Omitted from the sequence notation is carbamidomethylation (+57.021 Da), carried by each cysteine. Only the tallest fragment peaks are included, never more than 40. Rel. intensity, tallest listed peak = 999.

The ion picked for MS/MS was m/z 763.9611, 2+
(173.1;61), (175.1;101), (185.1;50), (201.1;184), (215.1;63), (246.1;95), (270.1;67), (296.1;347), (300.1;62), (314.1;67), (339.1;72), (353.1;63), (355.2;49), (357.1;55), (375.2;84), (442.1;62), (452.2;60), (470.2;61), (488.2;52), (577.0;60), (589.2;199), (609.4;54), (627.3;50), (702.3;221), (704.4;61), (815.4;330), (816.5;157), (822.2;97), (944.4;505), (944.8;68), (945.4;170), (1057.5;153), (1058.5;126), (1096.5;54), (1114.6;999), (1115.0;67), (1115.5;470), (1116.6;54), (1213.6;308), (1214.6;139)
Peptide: LSLVGIELLTIEAR, probability 99%
Error: -0.2 ppm; Backbone bonds with an ion: 12 of 13; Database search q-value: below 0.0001; Source protein: Gas vesicle protein A (gvpA, Q112M8); Position in protein: 32-45; Measured neutral mass: 1525.908 Da
Explained peaks:
mz,ion
1114.6,y10
944.4,y8
296.1,b3-H2O
815.4,y7
1213.6,y11
702.3,y6
589.2,y5
201.1,b2
816.5,y7 M+1
1057.5,y9
1214.6,y11 M+1
1058.5,y9 M+1
175.1,y1
246.1,y2
375.2,y3
314.1,b3
442.1,a5
173.1,a2
452.2,b5-H2O
357.1,y3-H2O
1096.5,y10-H2O
488.2,y4

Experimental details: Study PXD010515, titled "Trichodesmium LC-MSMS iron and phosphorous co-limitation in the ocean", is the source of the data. Organism: Trichodesmium erythraeum IMS101. Digested with trypsin. The peptides were measured on Orbitrap Fusion. Fragments were measured at unit resolution, so match them within 0.5 m/z.